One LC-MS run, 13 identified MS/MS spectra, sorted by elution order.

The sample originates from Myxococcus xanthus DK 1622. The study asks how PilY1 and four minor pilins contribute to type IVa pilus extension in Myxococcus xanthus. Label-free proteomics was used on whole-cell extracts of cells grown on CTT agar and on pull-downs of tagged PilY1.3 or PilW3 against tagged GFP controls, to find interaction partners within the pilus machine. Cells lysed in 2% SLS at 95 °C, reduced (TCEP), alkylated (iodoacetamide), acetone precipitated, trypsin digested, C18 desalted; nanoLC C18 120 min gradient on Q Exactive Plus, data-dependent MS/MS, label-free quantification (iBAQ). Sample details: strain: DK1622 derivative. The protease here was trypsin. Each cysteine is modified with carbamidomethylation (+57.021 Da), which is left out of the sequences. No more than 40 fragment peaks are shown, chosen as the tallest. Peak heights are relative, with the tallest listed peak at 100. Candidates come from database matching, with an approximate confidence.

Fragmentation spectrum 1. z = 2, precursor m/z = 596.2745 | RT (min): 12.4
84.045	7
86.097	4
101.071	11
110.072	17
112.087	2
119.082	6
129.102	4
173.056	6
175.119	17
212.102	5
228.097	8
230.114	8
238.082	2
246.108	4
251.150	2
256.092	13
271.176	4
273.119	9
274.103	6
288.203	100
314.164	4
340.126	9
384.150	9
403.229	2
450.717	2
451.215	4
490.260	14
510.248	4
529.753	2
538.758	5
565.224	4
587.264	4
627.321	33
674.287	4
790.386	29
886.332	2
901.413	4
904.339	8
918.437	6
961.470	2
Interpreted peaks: y1 175.119 | y2 288.203 | y3 403.229 | y4 490.260 | y5 627.321 | y5++ 314.164 | y6 790.386 | y7 918.437 | y8++ 510.248 | y9++ 538.758 | b2 173.056 | b3 274.103 | b5 565.224 | b8 904.339 | y2-NH3 271.176 | y7-NH3 901.413 | y7-H2O++ 450.717 | y7-NH3++ 451.215 | y9-H2O++ 529.753 | b3-H2O 256.092 | b4-H2O 384.150 | b8-H2O 886.332 | a3 246.108 | precursor-H2O++ 587.264 | internal TQ-H2O 212.102 | internal TQ 230.114 | internal HSD 340.126 | imm. Q-NH3 84.045 | imm. L/I 86.097 | imm. Q 101.071 | imm. H 110.072 | imm. R-NH3 112.087
Shortlist:
- DGTQYHSDLR (prob. 0.99)
PTMs: none | Precursor mass error: +2.4 ppm

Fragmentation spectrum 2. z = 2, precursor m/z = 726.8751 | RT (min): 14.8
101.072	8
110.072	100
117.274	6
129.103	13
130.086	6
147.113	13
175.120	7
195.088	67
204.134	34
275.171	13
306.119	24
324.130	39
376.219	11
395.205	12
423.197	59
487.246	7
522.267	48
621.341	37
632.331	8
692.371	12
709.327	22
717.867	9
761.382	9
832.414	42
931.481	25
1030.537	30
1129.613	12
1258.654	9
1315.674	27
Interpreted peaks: y1 147.113 | y2 204.134 | y3 275.171 | y4 376.219 | y6 632.331 | y7 761.382 | y8 832.414 | y9 931.481 | y10 1030.537 | y11 1129.613 | y12 1258.654 | y13 1315.674 | b2 195.088 | b3 324.130 | b4 423.197 | b5 522.267 | b6 621.341 | b7 692.371 | y1-H2O 129.103 | y1-NH3 130.086 | y5-NH3 487.246 | b3-H2O 306.119 | a4 395.205 | precursor-H2O++ 717.867 | imm. Q 101.072 | imm. H 110.072
Shortlist:
- HGEVVVAEQQTAGK (prob. 0.99)
PTMs: none | Precursor mass error: -0.8 ppm

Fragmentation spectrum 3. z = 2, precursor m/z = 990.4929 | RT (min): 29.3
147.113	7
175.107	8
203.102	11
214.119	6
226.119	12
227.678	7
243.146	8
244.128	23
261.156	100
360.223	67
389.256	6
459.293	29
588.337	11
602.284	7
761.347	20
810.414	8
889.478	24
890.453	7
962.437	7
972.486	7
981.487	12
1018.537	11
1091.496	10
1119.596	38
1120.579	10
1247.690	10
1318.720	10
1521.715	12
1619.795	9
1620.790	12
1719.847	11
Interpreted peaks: y1 147.113 | y2 261.156 | y3 360.223 | y4 459.293 | y5 588.337 | y9 1018.537 | y10 1119.596 | y11 1247.690 | y12 1318.720 | y15 1619.795 | y15++ 810.414 | b2 203.102 | b10 962.437 | b11 1091.496 | b15 1521.715 | b15++ 761.347 | b16 1620.790 | b17 1719.847 | y2-H2O 243.146 | y2-NH3 244.128 | a2 175.107 | precursor-H2O++ 981.487 | internal VN 214.119
Shortlist:
- TTGTGDEAKTETSLEVVNK (prob. 0.99)
PTMs: none | Precursor mass error: +0.9 ppm

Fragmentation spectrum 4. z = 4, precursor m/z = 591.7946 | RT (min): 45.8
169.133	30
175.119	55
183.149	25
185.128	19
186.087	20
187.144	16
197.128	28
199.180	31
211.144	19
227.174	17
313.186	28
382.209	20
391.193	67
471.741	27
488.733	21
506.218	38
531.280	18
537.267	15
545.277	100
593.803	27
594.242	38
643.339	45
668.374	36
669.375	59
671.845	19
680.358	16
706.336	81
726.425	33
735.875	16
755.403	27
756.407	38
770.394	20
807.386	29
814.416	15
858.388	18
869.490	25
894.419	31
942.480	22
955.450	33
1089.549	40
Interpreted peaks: y1 175.119 | y3 391.193 | y4 506.218 | y6 706.336 | y7 807.386 | y8 894.419 | b2 211.144 | b7 814.416 | b8 942.480 | b8++ 471.741 | b9 1089.549 | b9++ 545.277 | b10++ 593.803 | b11++ 643.339 | b12++ 671.845 | b13++ 735.875 | b14-H2O++ 770.394 | a2 183.149 | internal PV-CO 169.133 | internal GQ 186.087 | internal PV 197.128 | internal PVGQ 382.209
Shortlist:
- LPTEHHVQFPVGQSTLSDSER (prob. 0.99)
PTMs: none | Precursor mass error: -0.5 ppm

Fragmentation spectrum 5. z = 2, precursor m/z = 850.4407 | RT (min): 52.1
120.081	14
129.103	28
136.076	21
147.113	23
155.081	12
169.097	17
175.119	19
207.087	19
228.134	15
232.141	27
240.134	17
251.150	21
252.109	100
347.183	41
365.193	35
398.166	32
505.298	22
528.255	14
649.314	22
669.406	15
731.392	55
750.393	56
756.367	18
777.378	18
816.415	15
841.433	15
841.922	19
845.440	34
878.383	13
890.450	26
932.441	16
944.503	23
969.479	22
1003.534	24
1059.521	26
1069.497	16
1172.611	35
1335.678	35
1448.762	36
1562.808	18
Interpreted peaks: y1 147.113 | y5 505.298 | y7 731.392 | y8 845.440 | y9 944.503 | y11 1172.611 | y12 1335.678 | y13 1448.762 | y14 1562.808 | b2 252.109 | b3 365.193 | b4 528.255 | b6 756.367 | b8 969.479 | b14++ 777.378 | y1-H2O 129.103 | b3-H2O 347.183 | precursor-H2O++ 841.433 | precursor-NH3++ 841.922 | internal NL 228.134 | imm. Y 136.076
Shortlist:
- HNLYLDVNPETGSIK (prob. 0.90)
PTMs: none | Precursor mass error: +5.4 ppm

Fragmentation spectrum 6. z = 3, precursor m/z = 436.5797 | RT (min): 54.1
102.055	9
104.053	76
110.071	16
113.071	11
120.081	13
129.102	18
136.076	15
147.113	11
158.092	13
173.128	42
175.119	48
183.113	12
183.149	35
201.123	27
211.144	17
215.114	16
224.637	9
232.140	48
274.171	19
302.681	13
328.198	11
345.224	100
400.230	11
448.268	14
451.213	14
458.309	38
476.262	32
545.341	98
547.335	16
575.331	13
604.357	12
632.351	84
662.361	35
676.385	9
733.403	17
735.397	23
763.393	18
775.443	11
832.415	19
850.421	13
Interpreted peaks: y1 175.119 | y2 232.140 | y3 345.224 | y4 458.309 | y5 545.341 | y6 676.385 | y7 733.403 | b4 476.262 | b5 575.331 | b6 632.351 | b7 763.393 | b8 850.421 | y1-NH3 158.092 | y2-NH3 215.114 | y3-NH3 328.198 | b2-NH3++ 120.081 | b8-H2O 832.415 | a4 448.268 | a5 547.335 | a6 604.357 | a7 735.397 | internal SL-CO 173.128 | internal SL-H2O 183.113 | internal SL 201.123 | imm. M 104.053 | imm. Y 136.076
Shortlist:
- VRGYVGMSLLGR (prob. 0.99)
PTMs: none | Precursor mass error: -0.5 ppm

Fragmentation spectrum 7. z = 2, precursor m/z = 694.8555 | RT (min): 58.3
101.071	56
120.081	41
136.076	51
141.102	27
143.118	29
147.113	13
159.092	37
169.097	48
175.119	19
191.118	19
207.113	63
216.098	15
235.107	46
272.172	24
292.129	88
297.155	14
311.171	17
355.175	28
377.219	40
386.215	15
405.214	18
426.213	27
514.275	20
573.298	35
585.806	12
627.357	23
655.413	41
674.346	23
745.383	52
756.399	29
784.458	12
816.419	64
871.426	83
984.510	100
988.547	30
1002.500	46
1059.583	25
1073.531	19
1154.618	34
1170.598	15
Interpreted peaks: y1 175.119 | y3 405.214 | y5 573.298 | y6 674.346 | y7 745.383 | y9 1002.500 | y10 1073.531 | y11 1170.598 | y11++ 585.806 | b8 816.419 | b10 984.510 | a2 191.118 | internal PAW 355.175 | internal PAWA 426.213 | imm. F 120.081 | imm. W 159.092
Shortlist:
- AFPAWAATPATER (prob. 0.90)
PTMs: none | Precursor mass error: +5.8 ppm
Probably co-isolated: AYGIIDEIQNPR [z=2] - b2 235.107 | y2 272.172 | b3 292.129 | y3 386.215 | y4 514.275 | y5 627.357 | y6 756.399 | y7 871.426 | y10 1154.618

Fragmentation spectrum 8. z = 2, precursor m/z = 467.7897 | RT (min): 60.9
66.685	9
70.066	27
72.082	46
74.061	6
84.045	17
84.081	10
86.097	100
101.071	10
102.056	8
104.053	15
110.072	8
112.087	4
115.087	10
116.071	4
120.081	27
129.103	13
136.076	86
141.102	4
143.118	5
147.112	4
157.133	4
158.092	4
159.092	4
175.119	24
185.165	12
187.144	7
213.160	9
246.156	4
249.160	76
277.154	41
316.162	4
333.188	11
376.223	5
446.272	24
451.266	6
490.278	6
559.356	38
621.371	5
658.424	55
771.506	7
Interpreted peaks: y1 175.119 | y2 246.156 | y3 333.188 | y4 446.272 | y5 559.356 | y6 658.424 | y7 771.506 | b2 277.154 | b3 376.223 | y1-NH3 158.092 | y3-NH3 316.162 | a2 249.160 | internal LV-CO 185.165 | internal LV 213.160 | imm. V 72.082 | imm. L/I 86.097 | imm. R-NH3 112.087 | imm. Y 136.076
Shortlist:
- YLVLLSAR (prob. 0.99)
PTMs: none | Precursor mass error: +0.1 ppm

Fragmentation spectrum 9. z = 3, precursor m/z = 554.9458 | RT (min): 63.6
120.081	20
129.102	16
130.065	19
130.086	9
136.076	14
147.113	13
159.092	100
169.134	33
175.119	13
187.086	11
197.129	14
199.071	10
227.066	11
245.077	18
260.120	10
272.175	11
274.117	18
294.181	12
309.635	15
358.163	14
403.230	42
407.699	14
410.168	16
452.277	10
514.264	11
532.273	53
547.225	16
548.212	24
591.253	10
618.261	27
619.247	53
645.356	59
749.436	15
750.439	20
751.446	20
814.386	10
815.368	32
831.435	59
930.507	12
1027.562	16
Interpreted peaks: y3 403.230 | y4 532.273 | y5 645.356 | y6 831.435 | y7 930.507 | y8 1027.562 | y4-H2O 514.264 | b4-H2O 410.168 | b5-H2O 547.225 | b5-NH3 548.212 | b5-H2O++ 274.117 | b6-H2O 618.261 | b6-NH3 619.247 | b6-H2O++ 309.635 | b7-H2O++ 358.163 | b8-H2O 814.386 | b8-NH3 815.368 | b8-H2O++ 407.699 | internal PV-CO 169.134 | internal PV 197.129 | imm. W 159.092
Shortlist:
- QPSDHAPVWLELRD (prob. 0.90)
PTMs: none | Precursor mass error: -0.4 ppm

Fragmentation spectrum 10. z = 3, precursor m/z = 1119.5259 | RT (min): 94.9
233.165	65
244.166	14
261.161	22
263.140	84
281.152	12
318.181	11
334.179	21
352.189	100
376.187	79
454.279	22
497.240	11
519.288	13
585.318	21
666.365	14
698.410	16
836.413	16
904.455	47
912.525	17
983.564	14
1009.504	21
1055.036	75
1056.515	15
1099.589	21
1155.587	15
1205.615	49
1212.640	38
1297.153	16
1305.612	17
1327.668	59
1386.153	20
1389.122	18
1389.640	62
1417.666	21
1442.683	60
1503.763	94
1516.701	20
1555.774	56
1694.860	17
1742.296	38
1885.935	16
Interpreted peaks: y4 454.279 | y5 585.318 | y6 698.410 | y8 912.525 | y9 983.564 | y12 1212.640 | y13 1327.668 | y14 1442.683 | y15 1555.774 | y27++ 1389.122 | y28++ 1417.666 | b2 261.161 | b3 376.187 | a2 233.165
Shortlist:
- IFDFGPAGSDHEGPNM[+15.9949]ILDDGGDATLLMHLGK (prob. 0.90)
PTMs: oxidation on M16 | Precursor mass error: +2.1 ppm

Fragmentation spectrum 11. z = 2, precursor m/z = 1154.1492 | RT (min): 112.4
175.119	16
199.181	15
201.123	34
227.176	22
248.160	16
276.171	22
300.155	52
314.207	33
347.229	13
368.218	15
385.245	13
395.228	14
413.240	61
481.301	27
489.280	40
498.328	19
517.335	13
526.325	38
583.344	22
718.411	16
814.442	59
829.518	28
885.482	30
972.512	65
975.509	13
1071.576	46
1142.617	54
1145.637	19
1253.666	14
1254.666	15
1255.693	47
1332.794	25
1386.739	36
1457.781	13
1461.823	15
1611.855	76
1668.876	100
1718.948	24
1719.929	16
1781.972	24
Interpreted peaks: y1 175.119 | y4 489.280 | y7 814.442 | y8 885.482 | y9 972.512 | y10 1071.576 | y11 1142.617 | y12 1255.693 | y13 1386.739 | y14 1457.781 | y16 1611.855 | y17 1668.876 | y18 1781.972 | b2 227.176 | b4 413.240 | b5 526.325 | b4-H2O 395.228 | a2 199.181 | a4 385.245 | a5 498.328 | precursor-NH3++ 1145.637 | internal TV 201.123 | internal IGE 300.155
Shortlist:
- LIGELLGPGAMLAVSAPLDTVNR (prob. 0.90)
PTMs: none | Precursor mass error: +7.4 ppm

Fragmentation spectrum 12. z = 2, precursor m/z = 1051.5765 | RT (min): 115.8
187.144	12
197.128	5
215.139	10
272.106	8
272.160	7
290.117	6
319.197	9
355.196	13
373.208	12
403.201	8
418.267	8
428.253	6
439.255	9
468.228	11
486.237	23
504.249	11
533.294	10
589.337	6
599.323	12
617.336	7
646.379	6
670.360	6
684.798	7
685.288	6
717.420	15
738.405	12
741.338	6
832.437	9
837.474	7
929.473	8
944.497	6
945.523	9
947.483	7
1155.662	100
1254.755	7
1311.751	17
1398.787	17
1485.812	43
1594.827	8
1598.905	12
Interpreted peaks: y3 319.197 | y4 418.267 | y5 533.294 | y6 646.379 | y7 717.420 | y8 832.437 | y9 945.523 | y11 1155.662 | y13 1311.751 | y14 1398.787 | y15 1485.812 | y16 1598.905 | y19++ 944.497 | b2 215.139 | b3 272.160 | b4 373.208 | b5 504.249 | b6 617.336 | b10 947.483 | b2-H2O 197.128 | b4-H2O 355.196 | b5-H2O 486.237 | b6-H2O 599.323 | b10-H2O 929.473 | a2 187.144 | a6 589.337 | internal GTM-H2O 272.106 | internal GTM 290.117 | internal LGTM 403.201 | internal PILD 439.255
Shortlist:
- TLGTMISSGVPILDALDVTAK (prob. 0.99)
PTMs: none | Precursor mass error: +2.1 ppm

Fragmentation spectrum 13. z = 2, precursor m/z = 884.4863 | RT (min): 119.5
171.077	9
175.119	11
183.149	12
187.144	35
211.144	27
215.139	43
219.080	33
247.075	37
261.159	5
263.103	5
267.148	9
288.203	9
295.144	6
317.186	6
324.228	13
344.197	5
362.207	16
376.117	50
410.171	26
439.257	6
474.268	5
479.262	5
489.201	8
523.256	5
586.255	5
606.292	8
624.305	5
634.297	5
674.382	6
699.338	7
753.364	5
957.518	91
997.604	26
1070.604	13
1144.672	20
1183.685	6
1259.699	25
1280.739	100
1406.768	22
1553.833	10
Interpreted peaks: y1 175.119 | y2 288.203 | y4 474.268 | y6 674.382 | y9 997.604 | y10 1144.672 | y11 1259.699 | y12 1406.768 | y13 1553.833 | b2 215.139 | b3 362.207 | b5 624.305 | b3-H2O 344.197 | b5-H2O 606.292 | b6-H2O 753.364 | a2 187.144 | internal LPL 324.228 | internal FFD 410.171 | internal LFFD 523.256
Shortlist:
- TLFFDFLPLSLGEIR (prob. 0.99)
PTMs: none | Precursor mass error: -1.5 ppm